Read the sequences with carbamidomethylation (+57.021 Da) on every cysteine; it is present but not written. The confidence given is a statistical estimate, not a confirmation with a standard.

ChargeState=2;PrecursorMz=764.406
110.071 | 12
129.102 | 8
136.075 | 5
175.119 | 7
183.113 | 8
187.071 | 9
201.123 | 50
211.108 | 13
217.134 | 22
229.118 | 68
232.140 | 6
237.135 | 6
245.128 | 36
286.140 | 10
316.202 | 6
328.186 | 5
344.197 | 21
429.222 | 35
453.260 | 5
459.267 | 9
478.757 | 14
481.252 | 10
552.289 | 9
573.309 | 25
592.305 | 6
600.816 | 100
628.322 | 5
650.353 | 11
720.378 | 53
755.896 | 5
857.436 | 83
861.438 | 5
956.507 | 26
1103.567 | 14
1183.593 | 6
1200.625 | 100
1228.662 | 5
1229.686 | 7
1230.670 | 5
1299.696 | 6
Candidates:
1. EVVPFVHFNGAVGR | 99%
Molecular formula: C71H106N20O18
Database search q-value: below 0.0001
Protein match: Large ribosomal subunit protein uL22 (DPMN_110398, A0A9D4KBY9)
Peak assignments:
| m/z | ion |
|---|---|
| 175.119 | y1 |
| 232.140 | y2 |
| 459.267 | y5 |
| 573.309 | y6 |
| 720.378 | y7 |
| 857.436 | y8 |
| 429.222 | y8++ |
| 956.507 | y9 |
| 478.757 | y9++ |
| 1103.567 | y10 |
| 552.289 | y10++ |
| 1200.625 | y11 |
| 600.816 | y11++ |
| 1299.696 | y12 |
| 650.353 | y12++ |
| 229.118 | b2 |
| 328.186 | b3 |
| 1183.593 | y11-NH3 |
| 592.305 | y11-NH3++ |
| 211.108 | b2-H2O |
| 201.123 | a2 |
| 755.896 | precursor-NH3++ |
| 217.134 | internal PF-CO |
| 237.135 | internal VH |
| 245.128 | internal PF |
| 344.197 | internal VPF |
| 481.252 | internal PFVH |
| 628.322 | internal PFVHF |
| 110.071 | immonium H |

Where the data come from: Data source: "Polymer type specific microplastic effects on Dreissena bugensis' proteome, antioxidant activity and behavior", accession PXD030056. The sample was prepared from Dreissena rostriformis bugensis. Conditions of this sample: material: digestive gland. The protein sample was treated with trypsin for digestion. Data were collected on Q Exactive HF-X.